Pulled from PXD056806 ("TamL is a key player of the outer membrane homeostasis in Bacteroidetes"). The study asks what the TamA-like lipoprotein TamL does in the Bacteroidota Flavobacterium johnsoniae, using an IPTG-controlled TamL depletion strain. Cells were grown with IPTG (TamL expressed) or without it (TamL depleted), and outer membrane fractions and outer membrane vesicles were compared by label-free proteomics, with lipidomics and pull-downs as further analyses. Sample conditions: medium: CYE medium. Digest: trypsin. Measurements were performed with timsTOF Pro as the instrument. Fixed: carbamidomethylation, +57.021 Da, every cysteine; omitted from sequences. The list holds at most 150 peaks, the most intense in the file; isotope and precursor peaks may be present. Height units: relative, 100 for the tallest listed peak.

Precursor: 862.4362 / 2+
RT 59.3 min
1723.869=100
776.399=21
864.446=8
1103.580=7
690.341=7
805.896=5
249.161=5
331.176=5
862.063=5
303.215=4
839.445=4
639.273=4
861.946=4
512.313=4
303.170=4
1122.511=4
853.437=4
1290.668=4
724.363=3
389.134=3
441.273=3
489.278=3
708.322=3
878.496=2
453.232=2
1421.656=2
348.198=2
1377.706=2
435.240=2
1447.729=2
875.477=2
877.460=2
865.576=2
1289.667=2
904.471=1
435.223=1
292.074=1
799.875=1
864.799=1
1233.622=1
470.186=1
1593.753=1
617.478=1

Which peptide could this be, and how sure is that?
{"IYASGEN[+0.9840]LVTWADKR": 0.95}

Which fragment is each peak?
249.161 a2 | 303.215 y2 | 348.198 b3 | 389.134 int(SGEN[+0.9840]) | 435.223 b4 | 489.278 y4 | 724.363 y13++ | 776.399 y6 | 805.896 y14++ | 853.437 p-H2O++ | 875.477 y7 | 1103.580 y9 | 1289.667 y11 | 1421.656 b13 | 1447.729 y13 | 1593.753 y14-NH3 | 1723.869 p

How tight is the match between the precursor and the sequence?
Referenced to the computed m/z of 862.4361, the error is +0.1 ppm.

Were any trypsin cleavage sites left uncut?
1 (after K14).

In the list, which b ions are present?
b3, b4 and b13.

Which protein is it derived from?
TonB-linked outer membrane protein, SusC/RagA family (SAMN05444388_102376, A0A1M5J463), residues 1049 to 1063; it is shared, with other genes numbering 1.